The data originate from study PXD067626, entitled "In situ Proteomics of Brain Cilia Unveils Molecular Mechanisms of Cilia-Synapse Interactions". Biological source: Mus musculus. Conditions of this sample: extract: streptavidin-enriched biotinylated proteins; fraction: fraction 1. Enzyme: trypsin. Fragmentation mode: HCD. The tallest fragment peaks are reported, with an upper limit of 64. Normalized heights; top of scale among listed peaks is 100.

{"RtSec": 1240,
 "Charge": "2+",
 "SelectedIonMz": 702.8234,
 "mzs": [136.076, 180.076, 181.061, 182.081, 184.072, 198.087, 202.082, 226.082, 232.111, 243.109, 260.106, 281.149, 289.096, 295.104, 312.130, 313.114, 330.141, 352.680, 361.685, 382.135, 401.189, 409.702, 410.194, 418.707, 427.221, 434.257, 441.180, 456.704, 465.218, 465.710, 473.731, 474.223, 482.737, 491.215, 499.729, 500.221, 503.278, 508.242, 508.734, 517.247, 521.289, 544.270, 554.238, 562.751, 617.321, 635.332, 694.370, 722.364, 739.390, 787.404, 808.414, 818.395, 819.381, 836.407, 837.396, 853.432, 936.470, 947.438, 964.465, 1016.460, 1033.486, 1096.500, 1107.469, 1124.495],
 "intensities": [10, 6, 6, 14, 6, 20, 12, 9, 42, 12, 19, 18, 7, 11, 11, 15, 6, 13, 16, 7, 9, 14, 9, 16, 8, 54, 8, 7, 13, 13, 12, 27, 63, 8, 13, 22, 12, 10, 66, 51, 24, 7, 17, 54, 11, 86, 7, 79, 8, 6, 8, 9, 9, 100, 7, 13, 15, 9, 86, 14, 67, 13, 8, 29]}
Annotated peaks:
- b5, 836.407
- b3, 635.332
- b6, 964.465
- b4, 722.364
- b1, 434.257
- internal C(+57.02)V-CO, 232.111
- b7, 1124.495
- b2, 521.289
- internal C(+57.02)V, 260.106
- y2, 281.149
- a6, 936.470
- y1, 182.081
- a7, 1096.500
- b2-H2O, 503.278
- internal SN, 202.082
- internal NQ, 243.109
- b3-H2O, 617.321
- internal SNQ-H2O, 312.130
- Imm-Y, 136.076
- b5-H2O, 818.395
- b5-NH3, 819.381
- b6-NH3, 947.438
- y3, 441.180
- a5, 808.414
- b7-NH3, 1107.469
- a4, 694.370
- internal QC(+57.02), 289.096
- internal SN-H2O, 184.072
- internal SNQ, 330.141
Rank 1: (+304.21)-ESNSNQC(+57.02)VY
ID confidence: near certain
Calculated mass: 1403.6312 Da
Backbone bonds with an ion: 8 of 8
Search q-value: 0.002
Order not fixed by the main ion series: none